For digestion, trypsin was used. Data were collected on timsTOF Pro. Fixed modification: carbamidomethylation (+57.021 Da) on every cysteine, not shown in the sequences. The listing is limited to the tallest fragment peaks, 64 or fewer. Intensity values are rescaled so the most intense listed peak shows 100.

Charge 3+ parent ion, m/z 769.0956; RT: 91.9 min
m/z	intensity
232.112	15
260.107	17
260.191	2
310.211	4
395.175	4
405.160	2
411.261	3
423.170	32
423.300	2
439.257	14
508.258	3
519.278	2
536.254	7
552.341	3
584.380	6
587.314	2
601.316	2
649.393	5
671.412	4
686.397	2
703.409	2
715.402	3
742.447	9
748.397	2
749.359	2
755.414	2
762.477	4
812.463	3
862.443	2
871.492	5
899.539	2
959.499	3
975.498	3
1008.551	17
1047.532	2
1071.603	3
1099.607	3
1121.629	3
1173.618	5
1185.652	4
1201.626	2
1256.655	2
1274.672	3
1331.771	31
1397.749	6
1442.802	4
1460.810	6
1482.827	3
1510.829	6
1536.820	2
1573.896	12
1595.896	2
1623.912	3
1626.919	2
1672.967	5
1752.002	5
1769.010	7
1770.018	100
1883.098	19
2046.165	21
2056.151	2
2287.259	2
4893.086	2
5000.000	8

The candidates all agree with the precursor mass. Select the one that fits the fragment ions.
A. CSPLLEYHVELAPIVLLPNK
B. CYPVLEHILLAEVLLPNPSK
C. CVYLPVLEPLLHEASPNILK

C
Looking at matched b and y ions, we get 1 for A, 1 for B and 16 for C.

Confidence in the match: 99%
Marked peaks:
a(2) 232.11
b(2) 260.11
int. LPV 310.21
a(3) 395.18
b(3)-H2O 405.16
b(3) 423.17
int. LPVL 423.30
int. PVLE 439.26
a(4) 508.26
b(4) 536.25
y(5) 584.38
int. PVLEPL 649.39
y(6) 671.41
y(7) 742.45
y(8) 871.49
y(9) 1008.55
y(10) 1121.63
y(12) 1331.77
y(13)-H2O 1442.80
y(13) 1460.81
y(14) 1573.90
y(15) 1672.97
y(16)-H2O 1752.00
y(16) 1770.02
y(17) 1883.10
y(18) 2046.17